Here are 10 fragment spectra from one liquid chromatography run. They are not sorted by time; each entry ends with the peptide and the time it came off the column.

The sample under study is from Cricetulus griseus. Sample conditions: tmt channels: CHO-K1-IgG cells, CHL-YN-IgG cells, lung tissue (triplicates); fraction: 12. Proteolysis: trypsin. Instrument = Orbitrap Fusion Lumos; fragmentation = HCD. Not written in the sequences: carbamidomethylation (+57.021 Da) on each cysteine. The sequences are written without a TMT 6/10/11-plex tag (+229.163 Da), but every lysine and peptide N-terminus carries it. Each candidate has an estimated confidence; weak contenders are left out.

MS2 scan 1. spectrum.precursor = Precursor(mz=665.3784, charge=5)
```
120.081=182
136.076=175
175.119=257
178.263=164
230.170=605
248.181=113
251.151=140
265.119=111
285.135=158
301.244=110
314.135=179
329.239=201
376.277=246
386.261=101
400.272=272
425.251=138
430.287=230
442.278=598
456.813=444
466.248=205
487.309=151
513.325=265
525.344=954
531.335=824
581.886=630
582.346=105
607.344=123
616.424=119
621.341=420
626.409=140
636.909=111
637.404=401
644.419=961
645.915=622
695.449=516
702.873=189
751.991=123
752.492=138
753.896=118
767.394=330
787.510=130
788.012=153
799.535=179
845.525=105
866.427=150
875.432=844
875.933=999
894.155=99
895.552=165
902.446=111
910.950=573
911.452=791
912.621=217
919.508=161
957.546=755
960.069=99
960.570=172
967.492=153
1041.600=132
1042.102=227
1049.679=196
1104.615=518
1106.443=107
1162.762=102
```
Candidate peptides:
* VTTLPTDFHYETDALVQLHLKPGIR (confidence 99%)
Peak identities:
```
120.081=182 imm(F)
136.076=175 imm(Y)
175.119=257 y1
178.263=164 unknown
230.170=605 whole tag
248.181=113 unknown
251.151=140 LH internal
265.119=111 unknown
285.135=158 FH internal
301.244=110 a1
314.135=179 PTD internal
329.239=201 b1
376.277=246 unknown
386.261=101 unknown
400.272=272 y5^2+
425.251=138 y4-NH3
430.287=230 b2
442.278=598 y4
456.813=444 y6^2+
466.248=205 unknown
487.309=151 unknown
513.325=265 b3-H2O
525.344=954 y7^2+
531.335=824 b3
581.886=630 y8^2+
582.346=105 unknown
607.344=123 unknown
616.424=119 a4
621.341=420 b9^2+
626.409=140 b4-H2O
636.909=111 unknown
637.404=401 y9-NH3^2+
644.419=961 b4
645.915=622 y9^2+
695.449=516 y10^2+
702.873=189 b10^2+
751.991=123 y11^2+
752.492=138 y11^2+ isotope
753.896=118 unknown
767.394=330 b11^2+
787.510=130 y12^2+
788.012=153 y12^2+ isotope
799.535=179 y5
845.525=105 unknown
866.427=150 b13-H2O^2+
875.432=844 b13^2+
875.933=999 b13^2+ isotope
894.155=99 unknown
895.552=165 y14^2+
902.446=111 unknown
910.950=573 b14^2+
911.452=791 b14^2+ isotope
912.621=217 y6
919.508=161 unknown
957.546=755 b7
960.069=99 y15^2+
960.570=172 y15^2+ isotope
967.492=153 b15^2+
1041.600=132 y16^2+
1042.102=227 y16^2+ isotope
1049.679=196 y7
1104.615=518 b8
1106.443=107 unknown
1162.762=102 y8
```
tR = 67.0 min

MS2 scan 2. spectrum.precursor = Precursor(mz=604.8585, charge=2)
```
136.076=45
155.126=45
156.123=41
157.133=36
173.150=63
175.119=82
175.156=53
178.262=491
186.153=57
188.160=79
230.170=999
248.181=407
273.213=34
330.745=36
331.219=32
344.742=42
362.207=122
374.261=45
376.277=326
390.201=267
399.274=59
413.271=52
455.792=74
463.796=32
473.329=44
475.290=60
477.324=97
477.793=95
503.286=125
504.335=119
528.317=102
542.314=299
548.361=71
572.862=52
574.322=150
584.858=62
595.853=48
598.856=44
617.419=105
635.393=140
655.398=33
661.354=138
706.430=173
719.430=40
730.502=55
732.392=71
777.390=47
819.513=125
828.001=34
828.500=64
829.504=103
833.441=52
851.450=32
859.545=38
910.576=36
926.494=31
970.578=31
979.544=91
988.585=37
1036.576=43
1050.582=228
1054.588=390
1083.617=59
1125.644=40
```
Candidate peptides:
* CLASATK (confidence 99%)
Peak identities:
```
136.076=45 unknown
155.126=45 unknown
156.123=41 unknown
157.133=36 unknown
173.150=63 unknown
175.119=82 unknown
175.156=53 unknown
178.262=491 unknown
186.153=57 unknown
188.160=79 unknown
230.170=999 whole tag
248.181=407 unknown
273.213=34 unknown
330.745=36 unknown
331.219=32 unknown
344.742=42 unknown
362.207=122 a1
374.261=45 unknown
376.277=326 y1
390.201=267 b1
399.274=59 unknown
413.271=52 unknown
455.792=74 unknown
463.796=32 unknown
473.329=44 unknown
475.290=60 a2
477.324=97 y2
477.793=95 unknown
503.286=125 b2
504.335=119 unknown
528.317=102 unknown
542.314=299 unknown
548.361=71 y3
572.862=52 unknown
574.322=150 b3
584.858=62 unknown
595.853=48 prec-H2O^2+
598.856=44 unknown
617.419=105 unknown
635.393=140 y4
655.398=33 unknown
661.354=138 b4
706.430=173 y5
719.430=40 unknown
730.502=55 unknown
732.392=71 b5
777.390=47 unknown
819.513=125 y6
828.001=34 unknown
828.500=64 unknown
829.504=103 unknown
833.441=52 b6
851.450=32 unknown
859.545=38 unknown
910.576=36 unknown
926.494=31 unknown
970.578=31 unknown
979.544=91 unknown
988.585=37 unknown
1036.576=43 unknown
1050.582=228 unknown
1054.588=390 unknown
1083.617=59 unknown
1125.644=40 unknown
```
tR = 35.9 min

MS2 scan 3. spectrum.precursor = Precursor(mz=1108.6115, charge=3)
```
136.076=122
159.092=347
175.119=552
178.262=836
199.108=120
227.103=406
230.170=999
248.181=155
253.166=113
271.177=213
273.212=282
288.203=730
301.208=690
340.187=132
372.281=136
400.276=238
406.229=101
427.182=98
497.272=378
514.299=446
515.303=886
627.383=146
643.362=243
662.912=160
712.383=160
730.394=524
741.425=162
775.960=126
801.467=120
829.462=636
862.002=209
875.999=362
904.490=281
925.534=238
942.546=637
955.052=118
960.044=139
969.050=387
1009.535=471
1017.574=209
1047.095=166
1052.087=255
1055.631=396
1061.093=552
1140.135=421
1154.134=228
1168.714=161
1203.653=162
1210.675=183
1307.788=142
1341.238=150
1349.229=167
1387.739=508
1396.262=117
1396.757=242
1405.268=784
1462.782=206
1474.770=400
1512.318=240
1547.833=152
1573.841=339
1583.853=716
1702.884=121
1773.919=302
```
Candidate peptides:
* AVDQSVLLLRPEAEVSPSWIYNLPEIR (confidence 99%)
Peak identities:
```
136.076=122 imm(Y)
159.092=347 imm(W)
175.119=552 y1
178.262=836 unknown
199.108=120 PE-CO internal
227.103=406 PE internal
230.170=999 whole tag
248.181=155 unknown
253.166=113 unknown
271.177=213 y2-NH3
273.212=282 a1
288.203=730 y2
301.208=690 b1
340.187=132 LPE internal
372.281=136 a2
400.276=238 b2
406.229=101 unknown
427.182=98 PEAE internal
497.272=378 y4-NH3
514.299=446 y4
515.303=886 b3
627.383=146 y5
643.362=243 b4
662.912=160 b10^2+
712.383=160 b5-H2O
730.394=524 b5
741.425=162 y6
775.960=126 b12^2+
801.467=120 a6
829.462=636 b6
862.002=209 unknown
875.999=362 b14^2+
904.490=281 y7
925.534=238 b15^2+
942.546=637 b7
955.052=118 unknown
960.044=139 b16-H2O^2+
969.050=387 b16^2+
1009.535=471 unknown
1017.574=209 y8
1047.095=166 unknown
1052.087=255 b18-H2O^2+
1055.631=396 b8
1061.093=552 b18^2+
1140.135=421 unknown
1154.134=228 b19^2+
1168.714=161 b9
1203.653=162 y9
1210.675=183 b20^2+
1307.788=142 b10-NH3
1341.238=150 y23^2+
1349.229=167 b22^2+
1387.739=508 y11
1396.262=117 y24-H2O^2+
1396.757=242 b23-H2O^2+
1405.268=784 y24^2+
1462.782=206 y25^2+
1474.770=400 y12
1512.318=240 y26^2+
1547.833=152 unknown
1573.841=339 y13
1583.853=716 unknown
1702.884=121 y14
1773.919=302 y15
```
tR = 76.2 min

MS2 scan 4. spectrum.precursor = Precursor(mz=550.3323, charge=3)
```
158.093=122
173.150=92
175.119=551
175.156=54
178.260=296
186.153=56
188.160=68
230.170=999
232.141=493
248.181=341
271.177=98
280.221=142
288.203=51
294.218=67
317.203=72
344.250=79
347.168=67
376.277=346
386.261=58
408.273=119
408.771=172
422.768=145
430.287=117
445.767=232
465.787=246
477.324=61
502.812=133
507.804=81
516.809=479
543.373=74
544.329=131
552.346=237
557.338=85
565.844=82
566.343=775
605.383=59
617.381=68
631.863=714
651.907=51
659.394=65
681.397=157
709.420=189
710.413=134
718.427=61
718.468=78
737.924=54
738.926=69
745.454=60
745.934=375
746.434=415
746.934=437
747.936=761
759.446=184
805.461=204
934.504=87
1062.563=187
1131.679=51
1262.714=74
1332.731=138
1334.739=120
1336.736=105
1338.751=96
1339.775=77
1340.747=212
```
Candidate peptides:
* KQESTVMVLR (confidence 99%)
Peak identities:
```
158.093=122 y1-NH3
173.150=92 unknown
175.119=551 y1
175.156=54 unknown
178.260=296 unknown
186.153=56 unknown
188.160=68 unknown
230.170=999 whole tag
232.141=493 unknown
248.181=341 unknown
271.177=98 y2-NH3
280.221=142 unknown
288.203=51 y2
294.218=67 b1^2+
317.203=72 unknown
344.250=79 unknown
347.168=67 unknown
376.277=346 unknown
386.261=58 unknown
408.273=119 unknown
408.771=172 unknown
422.768=145 b3^2+
430.287=117 unknown
445.767=232 unknown
465.787=246 unknown
477.324=61 unknown
502.812=133 unknown
507.804=81 b5-H2O^2+
516.809=479 b5^2+
543.373=74 unknown
544.329=131 prec-H2O^3+
552.346=237 unknown
557.338=85 b6-H2O^2+
565.844=82 unknown
566.343=775 b6^2+
605.383=59 unknown
617.381=68 y5
631.863=714 b7^2+
651.907=51 unknown
659.394=65 unknown
681.397=157 b8^2+
709.420=189 unknown
710.413=134 unknown
718.427=61 y6
718.468=78 unknown
737.924=54 unknown
738.926=69 unknown
745.454=60 unknown
745.934=375 unknown
746.434=415 unknown
746.934=437 unknown
747.936=761 unknown
759.446=184 unknown
805.461=204 y7
934.504=87 y8
1062.563=187 y9
1131.679=51 b6
1262.714=74 b7
1332.731=138 unknown
1334.739=120 unknown
1336.736=105 unknown
1338.751=96 unknown
1339.775=77 unknown
1340.747=212 unknown
```
tR = 43.5 min

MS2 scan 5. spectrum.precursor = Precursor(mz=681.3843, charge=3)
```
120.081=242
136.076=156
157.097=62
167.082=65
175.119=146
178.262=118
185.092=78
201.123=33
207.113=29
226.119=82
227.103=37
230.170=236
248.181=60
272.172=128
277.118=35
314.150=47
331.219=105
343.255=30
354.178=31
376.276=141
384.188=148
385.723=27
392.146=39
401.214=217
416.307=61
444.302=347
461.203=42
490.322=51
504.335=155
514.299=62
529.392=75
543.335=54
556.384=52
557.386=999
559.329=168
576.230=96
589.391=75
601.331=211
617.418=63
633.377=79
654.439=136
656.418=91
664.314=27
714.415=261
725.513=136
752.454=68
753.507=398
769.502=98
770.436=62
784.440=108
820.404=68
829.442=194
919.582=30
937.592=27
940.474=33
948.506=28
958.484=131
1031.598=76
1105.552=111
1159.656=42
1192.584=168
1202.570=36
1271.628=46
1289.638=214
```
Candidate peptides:
* TLLPVPSFEDISIPER (confidence 99%)
Peak identities:
```
120.081=242 imm(F)
136.076=156 unknown
157.097=62 PS-CO internal
167.082=65 PS-H2O internal
175.119=146 y1
178.262=118 unknown
185.092=78 PS internal
201.123=33 IS internal
207.113=29 unknown
226.119=82 unknown
227.103=37 PE internal
230.170=236 whole tag
248.181=60 unknown
272.172=128 unknown
277.118=35 FE internal
314.150=47 unknown
331.219=105 b1
343.255=30 unknown
354.178=31 unknown
376.276=141 unknown
384.188=148 y3-NH3
385.723=27 unknown
392.146=39 FED internal
401.214=217 y3
416.307=61 a2
444.302=347 b2
461.203=42 PSFE internal
490.322=51 unknown
504.335=155 unknown
514.299=62 y4
529.392=75 a3
543.335=54 unknown
556.384=52 unknown
557.386=999 b3
559.329=168 unknown
576.230=96 PSFED internal
589.391=75 unknown
601.331=211 y5
617.418=63 unknown
633.377=79 unknown
654.439=136 b4
656.418=91 unknown
664.314=27 unknown
714.415=261 y6
725.513=136 a5
752.454=68 unknown
753.507=398 b5
769.502=98 unknown
770.436=62 unknown
784.440=108 unknown
820.404=68 unknown
829.442=194 y7
919.582=30 b7-H2O
937.592=27 b7
940.474=33 y8-H2O
948.506=28 unknown
958.484=131 y8
1031.598=76 unknown
1105.552=111 y9
1159.656=42 unknown
1192.584=168 y10
1202.570=36 unknown
1271.628=46 y11-H2O
1289.638=214 y11
```
tR = 74.1 min

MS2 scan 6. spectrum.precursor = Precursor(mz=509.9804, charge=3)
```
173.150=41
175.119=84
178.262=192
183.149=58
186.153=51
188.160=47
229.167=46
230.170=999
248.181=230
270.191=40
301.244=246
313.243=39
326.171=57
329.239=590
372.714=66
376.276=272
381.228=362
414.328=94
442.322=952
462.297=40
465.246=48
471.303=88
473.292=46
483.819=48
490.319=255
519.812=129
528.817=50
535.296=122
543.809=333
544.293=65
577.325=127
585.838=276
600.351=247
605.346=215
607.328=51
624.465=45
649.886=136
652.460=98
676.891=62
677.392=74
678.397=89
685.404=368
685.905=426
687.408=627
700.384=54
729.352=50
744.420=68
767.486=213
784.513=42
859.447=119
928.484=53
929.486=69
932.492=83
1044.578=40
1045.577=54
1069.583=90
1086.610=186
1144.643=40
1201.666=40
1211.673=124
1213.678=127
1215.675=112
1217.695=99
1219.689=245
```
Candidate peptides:
* VIPLDRDNK (confidence 99%)
Peak identities:
```
173.150=41 unknown
175.119=84 unknown
178.262=192 unknown
183.149=58 unknown
186.153=51 unknown
188.160=47 unknown
229.167=46 unknown
230.170=999 whole tag
248.181=230 unknown
270.191=40 unknown
301.244=246 a1
313.243=39 unknown
326.171=57 PLD internal
329.239=590 b1
372.714=66 y4-NH3^2+
376.276=272 y1
381.228=362 y4^2+
414.328=94 a2
442.322=952 b2
462.297=40 b6^2+
465.246=48 unknown
471.303=88 unknown
473.292=46 y2-NH3
483.819=48 unknown
490.319=255 y2
519.812=129 b7^2+
528.817=50 unknown
535.296=122 y7-NH3^2+
543.809=333 y7^2+
544.293=65 unknown
577.325=127 unknown
585.838=276 unknown
600.351=247 y8^2+
605.346=215 y3
607.328=51 unknown
624.465=45 a4
649.886=136 unknown
652.460=98 b4
676.891=62 unknown
677.392=74 unknown
678.397=89 unknown
685.404=368 unknown
685.905=426 unknown
687.408=627 unknown
700.384=54 unknown
729.352=50 unknown
744.420=68 y4-NH3
767.486=213 b5
784.513=42 unknown
859.447=119 y5-NH3
928.484=53 unknown
929.486=69 unknown
932.492=83 unknown
1044.578=40 unknown
1045.577=54 unknown
1069.583=90 y7-NH3
1086.610=186 y7
1144.643=40 unknown
1201.666=40 unknown
1211.673=124 unknown
1213.678=127 unknown
1215.675=112 unknown
1217.695=99 unknown
1219.689=245 unknown
```
tR = 44.5 min

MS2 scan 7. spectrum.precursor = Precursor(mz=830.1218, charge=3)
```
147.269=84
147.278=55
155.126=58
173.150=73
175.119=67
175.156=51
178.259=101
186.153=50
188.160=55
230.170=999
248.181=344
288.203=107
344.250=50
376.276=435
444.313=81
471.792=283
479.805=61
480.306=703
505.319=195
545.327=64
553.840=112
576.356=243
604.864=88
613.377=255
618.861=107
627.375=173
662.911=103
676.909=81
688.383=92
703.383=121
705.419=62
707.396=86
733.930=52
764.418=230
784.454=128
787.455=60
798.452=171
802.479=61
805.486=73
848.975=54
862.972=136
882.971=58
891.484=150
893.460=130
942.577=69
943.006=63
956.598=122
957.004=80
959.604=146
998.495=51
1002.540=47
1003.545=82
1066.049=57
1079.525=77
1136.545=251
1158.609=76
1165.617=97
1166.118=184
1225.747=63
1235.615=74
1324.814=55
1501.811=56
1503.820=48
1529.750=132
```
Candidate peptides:
* RKTDFFVGGEEGMAEK (confidence 99%)
Peak identities:
```
147.269=84 unknown
147.278=55 unknown
155.126=58 unknown
173.150=73 unknown
175.119=67 unknown
175.156=51 unknown
178.259=101 unknown
186.153=50 unknown
188.160=55 unknown
230.170=999 whole tag
248.181=344 unknown
288.203=107 unknown
344.250=50 unknown
376.276=435 y1
444.313=81 unknown
471.792=283 b4-NH3^2+
479.805=61 unknown
480.306=703 b4^2+
505.319=195 y2
545.327=64 b5-NH3^2+
553.840=112 b5^2+
576.356=243 y3
604.864=88 unknown
613.377=255 unknown
618.861=107 b6-NH3^2+
627.375=173 b6^2+
662.911=103 unknown
676.909=81 b7^2+
688.383=92 unknown
703.383=121 unknown
705.419=62 b8^2+
707.396=86 y4
733.930=52 b9^2+
764.418=230 y5
784.454=128 unknown
787.455=60 unknown
798.452=171 b10^2+
802.479=61 unknown
805.486=73 unknown
848.975=54 unknown
862.972=136 b11^2+
882.971=58 b12-NH3^2+
891.484=150 b12^2+
893.460=130 y6
942.577=69 b4-NH3
943.006=63 unknown
956.598=122 unknown
957.004=80 b13^2+
959.604=146 b4
998.495=51 unknown
1002.540=47 unknown
1003.545=82 unknown
1066.049=57 unknown
1079.525=77 y8
1136.545=251 y9
1158.609=76 unknown
1165.617=97 unknown
1166.118=184 unknown
1225.747=63 unknown
1235.615=74 y10
1324.814=55 unknown
1501.811=56 unknown
1503.820=48 unknown
1529.750=132 y12
```
tR = 52.4 min

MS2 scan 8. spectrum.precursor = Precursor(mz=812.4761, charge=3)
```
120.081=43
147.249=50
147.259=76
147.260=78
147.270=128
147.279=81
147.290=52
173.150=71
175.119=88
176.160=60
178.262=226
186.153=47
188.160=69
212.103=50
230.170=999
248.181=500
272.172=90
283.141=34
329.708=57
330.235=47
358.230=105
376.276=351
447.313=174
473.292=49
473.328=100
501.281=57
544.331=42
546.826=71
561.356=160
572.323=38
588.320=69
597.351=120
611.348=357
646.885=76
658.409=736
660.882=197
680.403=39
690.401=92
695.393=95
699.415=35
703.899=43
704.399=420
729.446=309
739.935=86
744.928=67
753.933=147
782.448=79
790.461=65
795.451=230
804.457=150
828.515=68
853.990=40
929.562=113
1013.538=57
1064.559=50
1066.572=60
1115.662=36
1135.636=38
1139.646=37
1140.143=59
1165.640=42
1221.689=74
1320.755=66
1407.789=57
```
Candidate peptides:
* QTEKFEVSVTVAPNAK (confidence 99%)
Peak identities:
```
120.081=43 imm(F)
147.249=50 unknown
147.259=76 unknown
147.260=78 unknown
147.270=128 unknown
147.279=81 unknown
147.290=52 unknown
173.150=71 unknown
175.119=88 unknown
176.160=60 unknown
178.262=226 unknown
186.153=47 unknown
188.160=69 unknown
212.103=50 PN internal
230.170=999 whole tag
248.181=500 unknown
272.172=90 unknown
283.141=34 APN internal
329.708=57 y4^2+
330.235=47 a1
358.230=105 b1
376.276=351 y1
447.313=174 y2
473.292=49 b4^2+
473.328=100 unknown
501.281=57 unknown
544.331=42 y3-NH3
546.826=71 b5^2+
561.356=160 y3
572.323=38 unknown
588.320=69 b3
597.351=120 unknown
611.348=357 b6^2+
646.885=76 unknown
658.409=736 y4
660.882=197 b7^2+
680.403=39 unknown
690.401=92 unknown
695.393=95 b8-H2O^2+
699.415=35 unknown
703.899=43 unknown
704.399=420 b8^2+
729.446=309 y5
739.935=86 unknown
744.928=67 b9-H2O^2+
753.933=147 b9^2+
782.448=79 unknown
790.461=65 unknown
795.451=230 b10-H2O^2+
804.457=150 b10^2+
828.515=68 y6
853.990=40 b11^2+
929.562=113 y7
1013.538=57 unknown
1064.559=50 unknown
1066.572=60 unknown
1115.662=36 y9
1135.636=38 unknown
1139.646=37 unknown
1140.143=59 unknown
1165.640=42 unknown
1221.689=74 b6
1320.755=66 b7
1407.789=57 b8
```
tR = 53.6 min

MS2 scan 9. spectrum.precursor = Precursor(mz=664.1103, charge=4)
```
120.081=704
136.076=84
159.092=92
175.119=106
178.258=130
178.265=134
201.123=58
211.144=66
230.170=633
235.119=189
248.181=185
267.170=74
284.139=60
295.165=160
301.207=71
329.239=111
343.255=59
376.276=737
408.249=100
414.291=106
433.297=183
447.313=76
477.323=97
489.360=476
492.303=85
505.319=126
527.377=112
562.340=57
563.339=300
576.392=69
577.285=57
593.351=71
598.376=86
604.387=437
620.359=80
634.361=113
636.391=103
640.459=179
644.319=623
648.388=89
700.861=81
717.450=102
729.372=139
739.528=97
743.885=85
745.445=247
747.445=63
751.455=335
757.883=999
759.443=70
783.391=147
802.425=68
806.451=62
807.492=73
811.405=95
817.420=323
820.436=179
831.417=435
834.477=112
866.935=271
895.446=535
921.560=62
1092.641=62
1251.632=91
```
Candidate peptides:
* ATSRPGCNVDLGGFAGLFDLK (confidence 99%)
Peak identities:
```
120.081=704 imm(F)
136.076=84 unknown
159.092=92 unknown
175.119=106 unknown
178.258=130 unknown
178.265=134 unknown
201.123=58 unknown
211.144=66 unknown
230.170=633 whole tag
235.119=189 unknown
248.181=185 unknown
267.170=74 unknown
284.139=60 unknown
295.165=160 unknown
301.207=71 b1
329.239=111 unknown
343.255=59 unknown
376.276=737 y1
408.249=100 unknown
414.291=106 unknown
433.297=183 unknown
447.313=76 unknown
477.323=97 unknown
489.360=476 y2
492.303=85 unknown
505.319=126 unknown
527.377=112 unknown
562.340=57 unknown
563.339=300 unknown
576.392=69 unknown
577.285=57 unknown
593.351=71 unknown
598.376=86 unknown
604.387=437 y3
620.359=80 unknown
634.361=113 unknown
636.391=103 unknown
640.459=179 unknown
644.319=623 b10^2+
648.388=89 unknown
700.861=81 b11^2+
717.450=102 unknown
729.372=139 b12^2+
739.528=97 unknown
743.885=85 unknown
745.445=247 unknown
747.445=63 unknown
751.455=335 y4
757.883=999 b13^2+
759.443=70 unknown
783.391=147 unknown
802.425=68 unknown
806.451=62 unknown
807.492=73 unknown
811.405=95 unknown
817.420=323 unknown
820.436=179 unknown
831.417=435 b14^2+
834.477=112 unknown
866.935=271 b15^2+
895.446=535 b16^2+
921.560=62 y6
1092.641=62 unknown
1251.632=91 unknown
```
Probable co-eluting peptide: ILALVPETIHEELQR (3+, m/z 664.06): y1 175.119, b3 527.377, b4 640.459, b5 739.528, y6 811.405, y10 1251.632
tR = 73.4 min

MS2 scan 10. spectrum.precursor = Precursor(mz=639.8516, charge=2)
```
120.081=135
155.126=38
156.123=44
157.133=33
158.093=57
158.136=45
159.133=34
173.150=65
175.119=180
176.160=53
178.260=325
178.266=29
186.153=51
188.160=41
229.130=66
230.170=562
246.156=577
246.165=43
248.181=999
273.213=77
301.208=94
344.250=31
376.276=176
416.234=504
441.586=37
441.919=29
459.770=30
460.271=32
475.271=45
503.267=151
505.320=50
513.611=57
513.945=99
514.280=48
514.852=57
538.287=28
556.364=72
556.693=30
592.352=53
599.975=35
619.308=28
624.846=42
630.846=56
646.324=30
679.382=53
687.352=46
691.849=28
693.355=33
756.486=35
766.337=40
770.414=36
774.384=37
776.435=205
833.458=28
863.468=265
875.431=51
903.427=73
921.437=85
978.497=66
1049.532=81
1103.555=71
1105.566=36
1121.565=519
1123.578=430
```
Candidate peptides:
* ADSPSSEK (confidence 99%)
Peak identities:
```
120.081=135 unknown
155.126=38 unknown
156.123=44 unknown
157.133=33 unknown
158.093=57 unknown
158.136=45 unknown
159.133=34 unknown
173.150=65 unknown
175.119=180 unknown
176.160=53 unknown
178.260=325 unknown
178.266=29 unknown
186.153=51 unknown
188.160=41 unknown
229.130=66 unknown
230.170=562 whole tag
246.156=577 unknown
246.165=43 unknown
248.181=999 unknown
273.213=77 a1
301.208=94 b1
344.250=31 unknown
376.276=176 y1
416.234=504 b2
441.586=37 unknown
441.919=29 unknown
459.770=30 unknown
460.271=32 unknown
475.271=45 a3
503.267=151 b3
505.320=50 y2
513.611=57 unknown
513.945=99 unknown
514.280=48 unknown
514.852=57 unknown
538.287=28 unknown
556.364=72 unknown
556.693=30 unknown
592.352=53 y3
599.975=35 unknown
619.308=28 unknown
624.846=42 unknown
630.846=56 prec-H2O^2+
646.324=30 unknown
679.382=53 y4
687.352=46 b5
691.849=28 unknown
693.355=33 unknown
756.486=35 unknown
766.337=40 unknown
770.414=36 unknown
774.384=37 b6
776.435=205 y5
833.458=28 unknown
863.468=265 y6
875.431=51 a7
903.427=73 b7
921.437=85 unknown
978.497=66 y7
1049.532=81 unknown
1103.555=71 unknown
1105.566=36 unknown
1121.565=519 unknown
1123.578=430 unknown
```
tR = 23.9 min